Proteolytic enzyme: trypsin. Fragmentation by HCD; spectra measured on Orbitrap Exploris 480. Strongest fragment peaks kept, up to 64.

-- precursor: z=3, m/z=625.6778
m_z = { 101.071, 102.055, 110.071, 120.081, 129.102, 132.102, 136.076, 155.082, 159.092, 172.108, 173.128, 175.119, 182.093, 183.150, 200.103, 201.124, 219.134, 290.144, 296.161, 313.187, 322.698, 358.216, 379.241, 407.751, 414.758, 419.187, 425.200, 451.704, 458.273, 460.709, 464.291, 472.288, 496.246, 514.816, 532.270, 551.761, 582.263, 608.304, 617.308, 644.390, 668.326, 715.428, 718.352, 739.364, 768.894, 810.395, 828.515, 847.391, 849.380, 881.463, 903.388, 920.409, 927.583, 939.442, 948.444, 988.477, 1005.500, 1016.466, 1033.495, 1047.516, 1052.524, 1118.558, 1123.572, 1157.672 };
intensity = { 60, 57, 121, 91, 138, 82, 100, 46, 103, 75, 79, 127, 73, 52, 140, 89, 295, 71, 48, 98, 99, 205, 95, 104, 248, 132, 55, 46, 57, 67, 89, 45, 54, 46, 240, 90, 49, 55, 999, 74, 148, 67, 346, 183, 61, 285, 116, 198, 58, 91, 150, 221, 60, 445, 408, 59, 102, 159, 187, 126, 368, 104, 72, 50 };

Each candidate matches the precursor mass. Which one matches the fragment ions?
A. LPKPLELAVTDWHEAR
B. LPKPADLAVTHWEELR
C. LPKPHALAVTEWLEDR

The answer is C, LPKPHALAVTEWLEDR.

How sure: almost certain
Fragment assignments:
imm E	102.055
imm H	110.071
imm W	159.092
y1	175.119
a2	183.150
y2	290.144
b6^2	322.698
b7^2	379.241
b8^2	414.758
y3	419.187
b9^2	464.291
b10^2	514.816
y4	532.270
b6	644.390
y5	718.352
y13^2	768.894
b8	828.515
y6	847.391
y15^2	881.463
b9	927.583
y7	948.444
y8	1047.516
y9	1118.558
b11	1157.672